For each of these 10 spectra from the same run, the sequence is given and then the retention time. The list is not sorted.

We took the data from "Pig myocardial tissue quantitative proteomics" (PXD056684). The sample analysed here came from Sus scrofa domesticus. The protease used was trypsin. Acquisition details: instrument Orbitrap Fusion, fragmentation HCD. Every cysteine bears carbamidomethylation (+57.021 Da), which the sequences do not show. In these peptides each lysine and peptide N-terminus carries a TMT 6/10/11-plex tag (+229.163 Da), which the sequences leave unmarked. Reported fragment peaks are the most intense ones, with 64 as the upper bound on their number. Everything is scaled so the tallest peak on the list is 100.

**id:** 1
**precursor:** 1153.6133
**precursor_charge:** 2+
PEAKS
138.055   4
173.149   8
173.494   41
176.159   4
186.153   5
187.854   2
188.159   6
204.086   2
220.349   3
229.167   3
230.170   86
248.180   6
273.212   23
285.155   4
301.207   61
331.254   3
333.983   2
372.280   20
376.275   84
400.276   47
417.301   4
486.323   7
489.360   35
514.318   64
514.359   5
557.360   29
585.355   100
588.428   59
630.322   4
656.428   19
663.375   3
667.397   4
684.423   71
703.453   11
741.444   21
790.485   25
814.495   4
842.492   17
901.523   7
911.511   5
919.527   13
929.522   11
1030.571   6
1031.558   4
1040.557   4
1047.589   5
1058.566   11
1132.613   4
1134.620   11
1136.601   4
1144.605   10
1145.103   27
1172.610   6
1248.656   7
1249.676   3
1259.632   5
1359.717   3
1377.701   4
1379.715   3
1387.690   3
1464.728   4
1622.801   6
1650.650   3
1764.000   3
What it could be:
* AVNAVGTSENSQESDVIK | 99%
What each peak is:
376.28,y1
489.36,y2
588.43,y3
703.45,y4
790.49,y5
919.53,y6
1047.59,y7
1134.62,y8
1248.66,y9
1377.70,y10
1464.73,y11
1622.80,y13
301.21,b1
400.28,b2
514.32,b3
585.36,b4
684.42,b5
741.44,b6
842.49,b7
929.52,b8
1058.57,b9
1172.61,b10
1259.63,b11
1387.69,b12
901.52,y6-H2O
667.40,b5-NH3
911.51,b8-H2O
1040.56,b9-H2O
273.21,a1
372.28,a2
486.32,a3
557.36,a4
656.43,a5
814.50,a7
1030.57,a9
1144.61,prec-H2O++
1145.10,prec-NH3++
285.16,internal VNA
230.17,cleaved tag
RT: 74.1 min

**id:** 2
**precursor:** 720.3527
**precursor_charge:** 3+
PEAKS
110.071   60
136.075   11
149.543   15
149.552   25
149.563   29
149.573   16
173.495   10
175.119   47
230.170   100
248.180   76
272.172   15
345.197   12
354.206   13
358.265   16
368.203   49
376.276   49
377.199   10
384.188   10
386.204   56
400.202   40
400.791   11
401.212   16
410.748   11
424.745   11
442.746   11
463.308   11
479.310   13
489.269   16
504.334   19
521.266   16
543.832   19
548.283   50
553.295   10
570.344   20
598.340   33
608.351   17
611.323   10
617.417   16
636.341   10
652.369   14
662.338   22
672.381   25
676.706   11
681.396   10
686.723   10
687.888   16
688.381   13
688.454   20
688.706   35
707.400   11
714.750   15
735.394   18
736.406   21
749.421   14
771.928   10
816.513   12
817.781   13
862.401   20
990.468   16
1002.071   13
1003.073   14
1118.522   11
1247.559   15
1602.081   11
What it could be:
* GVM(ox)EHLEQQAQDFPER | 99%
What each peak is:
175.12,y1
401.21,y3
548.28,y4
862.40,y7
990.47,y8
1118.52,y9
1247.56,y10
662.34,b4
400.20,b5++
521.27,b7++
384.19,y3-NH3
598.34,b4-CH4SO
735.39,b5-CH4SO
358.27,a2
110.07,Imm-H
230.17,cleaved tag
RT: 56.9 min

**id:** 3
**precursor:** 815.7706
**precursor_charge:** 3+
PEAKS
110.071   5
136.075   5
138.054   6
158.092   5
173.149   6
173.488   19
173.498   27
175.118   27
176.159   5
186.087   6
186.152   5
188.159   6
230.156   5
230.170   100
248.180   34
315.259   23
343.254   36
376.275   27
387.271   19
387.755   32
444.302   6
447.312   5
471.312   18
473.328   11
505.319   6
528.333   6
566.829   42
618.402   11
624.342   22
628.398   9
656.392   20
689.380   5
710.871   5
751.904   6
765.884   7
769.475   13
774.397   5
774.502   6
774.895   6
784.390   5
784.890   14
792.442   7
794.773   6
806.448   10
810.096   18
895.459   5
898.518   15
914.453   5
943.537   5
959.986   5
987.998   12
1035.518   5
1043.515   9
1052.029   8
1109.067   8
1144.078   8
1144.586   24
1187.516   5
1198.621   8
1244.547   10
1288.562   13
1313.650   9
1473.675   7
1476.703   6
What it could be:
* LQGQLEQGDDTAADRLEK | 99%
What each peak is:
376.28,y1
505.32,y2
618.40,y3
774.50,y4
387.76,y4++
566.83,y8++
624.34,y9++
774.40,y12++
895.46,y14++
988.00,y16++
1052.03,y17++
343.25,b1
471.31,b2
528.33,b3
656.39,b4
769.48,b5
898.52,b6
1198.62,b9
1313.65,b10
914.45,b15++
1035.52,b17++
943.54,y6-NH3
765.88,y12-NH3++
1043.52,y17-NH3++
315.26,a1
628.40,a4
810.10,prec-NH3+++
158.09,internal QG-CO
186.09,internal QG
230.17,cleaved tag
774.90,y12++ iso1
RT: 77.2 min

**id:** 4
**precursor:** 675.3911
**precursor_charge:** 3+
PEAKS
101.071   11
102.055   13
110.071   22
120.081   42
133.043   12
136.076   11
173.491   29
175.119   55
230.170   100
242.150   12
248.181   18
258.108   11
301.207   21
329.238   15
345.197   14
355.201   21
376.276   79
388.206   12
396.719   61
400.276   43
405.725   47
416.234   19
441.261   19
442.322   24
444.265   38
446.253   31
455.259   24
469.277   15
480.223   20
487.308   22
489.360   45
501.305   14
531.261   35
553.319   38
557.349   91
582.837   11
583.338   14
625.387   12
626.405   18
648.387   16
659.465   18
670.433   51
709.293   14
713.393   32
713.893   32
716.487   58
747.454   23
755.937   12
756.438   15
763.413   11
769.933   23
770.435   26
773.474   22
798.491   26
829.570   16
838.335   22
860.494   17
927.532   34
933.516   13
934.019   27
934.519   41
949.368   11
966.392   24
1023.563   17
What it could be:
* ADDKIYFGGLPTLR | 99%
What each peak is:
175.12,y1
860.49,y8
1023.56,y9
747.45,y11++
301.21,b1
416.23,b2
531.26,b3
501.31,b5++
582.84,b6++
713.39,b9++
769.93,b10++
469.28,y4-NH3
120.08,Imm-F
136.08,Imm-Y
230.17,cleaved tag
583.34,b6++ iso1
713.89,b9++ iso1
770.44,b10++ iso1
RT: 147.7 min

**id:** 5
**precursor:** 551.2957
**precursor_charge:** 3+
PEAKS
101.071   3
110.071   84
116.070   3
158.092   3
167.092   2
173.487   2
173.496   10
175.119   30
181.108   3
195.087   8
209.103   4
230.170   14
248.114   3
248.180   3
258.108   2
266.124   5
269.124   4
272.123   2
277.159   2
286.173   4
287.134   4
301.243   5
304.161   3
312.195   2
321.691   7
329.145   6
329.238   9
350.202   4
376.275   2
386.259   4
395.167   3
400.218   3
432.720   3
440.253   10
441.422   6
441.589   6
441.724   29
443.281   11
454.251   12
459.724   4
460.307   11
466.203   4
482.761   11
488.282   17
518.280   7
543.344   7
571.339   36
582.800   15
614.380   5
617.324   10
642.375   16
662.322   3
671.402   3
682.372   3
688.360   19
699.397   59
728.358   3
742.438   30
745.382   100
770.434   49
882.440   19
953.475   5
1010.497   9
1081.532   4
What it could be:
* VGGQAGAHGAEALER | 99%
What each peak is:
175.12,y1
304.16,y2
488.28,y4
617.32,y5
688.36,y6
745.38,y7
882.44,y8
441.72,y8++
953.48,y9
1010.50,y10
1081.53,y11
662.32,y14++
329.24,b1
386.26,b2
443.28,b3
571.34,b4
642.38,b5
699.40,b6
770.43,b7
454.25,b8++
482.76,b9++
518.28,b10++
582.80,b11++
158.09,y1-NH3
287.13,y2-NH3
400.22,y3-NH3
728.36,y7-NH3
432.72,y8-H2O++
682.37,b6-NH3
301.24,a1
543.34,a4
614.38,a5
671.40,a6
742.44,a7
167.09,internal HG-CO
181.11,internal AH-CO
195.09,internal HG
209.10,internal AH
258.11,internal GAE
266.12,internal GAH
272.12,internal AEA
329.15,internal GAEA
395.17,internal HGAE
101.07,Imm-Q
110.07,Imm-H
230.17,cleaved tag
RT: 22.9 min

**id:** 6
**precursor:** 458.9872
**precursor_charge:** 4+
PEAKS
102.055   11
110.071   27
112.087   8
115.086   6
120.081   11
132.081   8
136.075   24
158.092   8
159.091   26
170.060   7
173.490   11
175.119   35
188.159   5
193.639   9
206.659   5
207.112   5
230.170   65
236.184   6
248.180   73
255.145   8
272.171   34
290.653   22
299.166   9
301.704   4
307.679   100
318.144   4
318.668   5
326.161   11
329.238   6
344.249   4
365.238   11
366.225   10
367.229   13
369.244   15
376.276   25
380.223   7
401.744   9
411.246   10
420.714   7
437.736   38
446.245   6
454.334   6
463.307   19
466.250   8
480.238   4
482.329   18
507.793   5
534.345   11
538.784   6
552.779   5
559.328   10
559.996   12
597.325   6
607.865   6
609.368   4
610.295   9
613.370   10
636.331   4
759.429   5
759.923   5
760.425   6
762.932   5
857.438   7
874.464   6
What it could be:
* RLMEDTEDWRPR | 99%
What each peak is:
175.12,y1
272.17,y2
307.68,y4++
480.24,y7++
193.64,b1++
380.22,b4++
874.46,b5
437.74,b5++
552.78,b7++
610.30,b8++
158.09,y1-NH3
255.15,y2-NH3
411.25,y3-NH3
597.33,y4-NH3
299.17,y4-NH3++
482.33,b2-NH3
613.37,b3-NH3
857.44,b5-NH3
102.06,Imm-E
112.09,Imm-R-NH3
159.09,Imm-W
230.17,cleaved tag
RT: 51.8 min

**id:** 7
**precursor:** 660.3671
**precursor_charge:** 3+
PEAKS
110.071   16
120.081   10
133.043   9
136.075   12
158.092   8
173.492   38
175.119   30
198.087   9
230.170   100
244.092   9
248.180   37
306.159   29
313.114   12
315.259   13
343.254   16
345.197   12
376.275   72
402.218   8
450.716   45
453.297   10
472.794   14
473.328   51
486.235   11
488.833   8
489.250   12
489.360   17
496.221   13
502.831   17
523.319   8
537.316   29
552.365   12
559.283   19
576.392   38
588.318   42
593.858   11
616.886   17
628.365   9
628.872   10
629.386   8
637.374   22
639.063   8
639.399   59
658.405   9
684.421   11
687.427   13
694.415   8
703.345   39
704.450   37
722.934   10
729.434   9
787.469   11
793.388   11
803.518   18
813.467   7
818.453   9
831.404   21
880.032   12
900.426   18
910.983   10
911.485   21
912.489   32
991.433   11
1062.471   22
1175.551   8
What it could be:
* DKLEEISLASEMR | 95%
What each peak is:
175.12,y1
306.16,y2
793.39,y7
345.20,b1
472.79,b4++
537.32,b5++
593.86,b6++
637.37,b7++
729.43,b9++
158.09,y1-NH3
628.37,b7-H2O++
230.17,cleaved tag
628.87,b7-H2O++ iso1
Likely interfering peptide: GDSVDQCALVQSIK, charge 3, m/z 660.03; its peaks: y1 376.28, b2 402.22, b3 489.25, y2 489.36, y3 576.39, b4 588.32, b5 703.35, y4 704.45, y5 803.52, b6 831.40, b7 991.43, b8 1062.47, b9 1175.55
RT: 114.1 min

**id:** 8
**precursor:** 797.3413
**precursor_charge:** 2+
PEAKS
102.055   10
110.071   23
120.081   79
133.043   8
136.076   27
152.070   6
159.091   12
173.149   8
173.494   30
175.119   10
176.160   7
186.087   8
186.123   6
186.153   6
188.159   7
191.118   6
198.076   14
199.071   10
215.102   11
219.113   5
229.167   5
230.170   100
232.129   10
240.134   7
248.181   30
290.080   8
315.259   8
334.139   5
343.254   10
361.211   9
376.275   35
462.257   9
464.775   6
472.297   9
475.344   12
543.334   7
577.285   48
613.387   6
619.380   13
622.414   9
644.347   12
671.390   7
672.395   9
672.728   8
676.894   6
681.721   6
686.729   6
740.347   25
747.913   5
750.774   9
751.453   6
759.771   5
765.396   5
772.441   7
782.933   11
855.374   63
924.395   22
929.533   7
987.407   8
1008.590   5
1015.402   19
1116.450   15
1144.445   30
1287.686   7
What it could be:
* MTDYDCEFANV | 99%
What each peak is:
232.13,y2
361.21,b1
462.26,b2
577.29,b3
740.35,b4
855.37,b5
1015.40,b6
1144.45,b7
215.10,y2-NH3
987.41,a6
1116.45,a7
102.06,Imm-E
120.08,Imm-F
133.04,Imm-C(cam)
136.08,Imm-Y
230.17,cleaved tag
RT: 161.0 min

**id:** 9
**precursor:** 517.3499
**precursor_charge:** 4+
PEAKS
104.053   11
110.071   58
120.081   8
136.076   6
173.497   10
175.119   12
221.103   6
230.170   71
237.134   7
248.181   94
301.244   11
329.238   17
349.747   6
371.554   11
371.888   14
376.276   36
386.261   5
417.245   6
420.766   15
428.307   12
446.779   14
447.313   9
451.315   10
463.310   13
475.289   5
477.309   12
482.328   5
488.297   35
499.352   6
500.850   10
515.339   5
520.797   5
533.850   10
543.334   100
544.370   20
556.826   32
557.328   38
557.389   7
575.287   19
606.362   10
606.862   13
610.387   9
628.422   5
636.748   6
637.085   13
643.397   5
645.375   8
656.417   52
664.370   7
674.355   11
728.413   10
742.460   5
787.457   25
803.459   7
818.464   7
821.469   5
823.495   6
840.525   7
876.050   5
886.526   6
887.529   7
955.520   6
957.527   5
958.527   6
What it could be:
* RLQVNLLVKPAK | 99%
What each peak is:
376.28,y1
447.31,y2
544.37,y3
451.32,y4++
500.85,y5++
557.39,y6++
499.35,b2
840.53,b5
420.77,b5++
477.31,b6++
533.85,b7++
482.33,b2-NH3
610.39,b3-NH3
823.50,b5-NH3
230.17,cleaved tag
RT: 89.0 min

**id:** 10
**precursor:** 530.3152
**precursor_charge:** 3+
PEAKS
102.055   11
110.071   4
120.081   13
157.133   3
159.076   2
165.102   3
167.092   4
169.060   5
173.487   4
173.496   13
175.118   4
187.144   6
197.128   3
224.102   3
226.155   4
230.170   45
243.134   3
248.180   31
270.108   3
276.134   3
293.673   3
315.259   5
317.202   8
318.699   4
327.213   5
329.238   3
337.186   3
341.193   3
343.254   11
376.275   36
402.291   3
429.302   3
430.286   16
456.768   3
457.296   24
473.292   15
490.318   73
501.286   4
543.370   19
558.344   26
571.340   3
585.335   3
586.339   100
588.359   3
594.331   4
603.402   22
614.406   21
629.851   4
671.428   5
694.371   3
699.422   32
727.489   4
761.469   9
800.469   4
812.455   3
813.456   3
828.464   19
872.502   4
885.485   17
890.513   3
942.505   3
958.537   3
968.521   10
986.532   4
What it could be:
* LNEIEGTLNK | 99%
What each peak is:
376.28,y1
490.32,y2
603.40,y3
761.47,y5
890.51,y6
343.25,b1
457.30,b2
586.34,b3
699.42,b4
828.46,b5
885.49,b6
986.53,b7
473.29,y2-NH3
872.50,y6-H2O
968.52,b7-H2O
315.26,a1
429.30,a2
558.34,a3
671.43,a4
800.47,a5
958.54,a7
159.08,internal GT
243.13,internal EI
102.06,Imm-E
230.17,cleaved tag
RT: 114.4 min